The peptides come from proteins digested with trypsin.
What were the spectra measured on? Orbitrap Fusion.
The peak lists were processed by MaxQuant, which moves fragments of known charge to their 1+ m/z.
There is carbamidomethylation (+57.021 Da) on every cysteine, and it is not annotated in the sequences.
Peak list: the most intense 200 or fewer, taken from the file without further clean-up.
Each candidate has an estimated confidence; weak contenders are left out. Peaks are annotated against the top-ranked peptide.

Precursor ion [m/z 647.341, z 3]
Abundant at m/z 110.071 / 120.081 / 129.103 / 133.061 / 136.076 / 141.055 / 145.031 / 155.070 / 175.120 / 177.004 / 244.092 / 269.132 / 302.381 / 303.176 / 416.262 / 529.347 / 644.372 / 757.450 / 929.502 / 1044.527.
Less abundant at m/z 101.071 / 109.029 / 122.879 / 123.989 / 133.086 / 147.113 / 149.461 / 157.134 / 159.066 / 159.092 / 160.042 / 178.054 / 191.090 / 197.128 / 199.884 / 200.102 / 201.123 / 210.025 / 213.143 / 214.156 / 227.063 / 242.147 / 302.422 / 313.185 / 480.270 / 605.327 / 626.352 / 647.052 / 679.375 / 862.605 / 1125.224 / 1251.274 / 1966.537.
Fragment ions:
- y1 +R, 175.12
- y2 +Q, 303.18
- y3 +L, 416.26
- y4 +L, 529.35
- y5 +D, 644.37
- y6 +I, 757.45
- y8 +GD, 929.50
- y9 +D, 1044.53
- b2 +QL, 242.15
- b3 +A, 313.19
- b6 +LAE, 626.35
- b5-NH3, 480.27
- b7-H2O, 679.38
- a1, 101.07
- a2, 214.16
Peptide: QLALAEAAQDGDIDLLQR [0.99]
Mods: none
Elemental formula: C82H138N24O30
Share of listed intensity explained: 34%
Bonds covered: 11 of 17
Precursor neutral mass: 1939.001 Da
Residues whose order the peaks leave open: Q1-L2, L4-E6, A7-Q9, G11-D12